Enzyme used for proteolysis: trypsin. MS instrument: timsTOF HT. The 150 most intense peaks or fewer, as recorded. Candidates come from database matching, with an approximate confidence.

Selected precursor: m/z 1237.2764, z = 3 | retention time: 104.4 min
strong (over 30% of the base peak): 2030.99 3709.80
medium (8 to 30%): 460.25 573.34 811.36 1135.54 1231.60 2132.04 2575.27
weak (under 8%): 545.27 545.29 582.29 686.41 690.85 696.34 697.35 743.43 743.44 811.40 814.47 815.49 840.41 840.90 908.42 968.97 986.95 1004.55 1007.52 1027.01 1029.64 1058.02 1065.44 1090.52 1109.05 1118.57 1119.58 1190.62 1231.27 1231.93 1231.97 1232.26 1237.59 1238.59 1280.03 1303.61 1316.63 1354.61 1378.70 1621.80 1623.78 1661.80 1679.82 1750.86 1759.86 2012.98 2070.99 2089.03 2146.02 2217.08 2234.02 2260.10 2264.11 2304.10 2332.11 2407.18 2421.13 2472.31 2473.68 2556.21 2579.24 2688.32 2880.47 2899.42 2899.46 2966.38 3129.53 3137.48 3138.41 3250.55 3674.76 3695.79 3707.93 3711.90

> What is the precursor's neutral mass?
From (m/z − 1.00728) × 3 we get 3708.807 Da.

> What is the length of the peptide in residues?
Peptide length = 34 residues.

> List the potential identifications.
TYGFLNDPNLPAFQTPPSQGWSTADW(kyn)AGIIGDIR
How sure: 90%
Could also be: none

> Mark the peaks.
460.25 (y4+), 545.27 (internal PAFQT), 573.34 (y5+), 582.29 (b5+), 686.41 (y6+), 696.34 (b6+), 743.44 (y7+), 811.36 (b7+), 811.40 (y15++), 814.47 (y8+), 908.42 (b8+), 1004.55 (y9+), 1058.02 (y20-NH3++), 1135.54 (b10+), 1190.62 (y11+), 1231.27 (precursor-H2O+++), 1231.60 (precursor-NH3+++), 1231.93 (precursor-NH3+++ isotope), 1232.26 (precursor-NH3+++ 2nd isotope), 1303.61 (b12+), 1378.70 (y13+), 1621.80 (y15+), 1661.80 (b15-H2O+), 1679.82 (b15+), 2012.98 (y19-H2O+), 2030.99 (y19+), 2070.99 (b19-H2O+), 2089.03 (b19+), 2132.04 (y20+), 2146.02 (b20+), 2260.10 (y21+), 2304.10 (a21+), 2332.11 (b21+), 2407.18 (y22+), 2575.27 (y24+), 2688.32 (y25+), 2899.42 (y27+), 3137.48 (b29+), 3250.55 (b30+), 3709.80 (precursor+)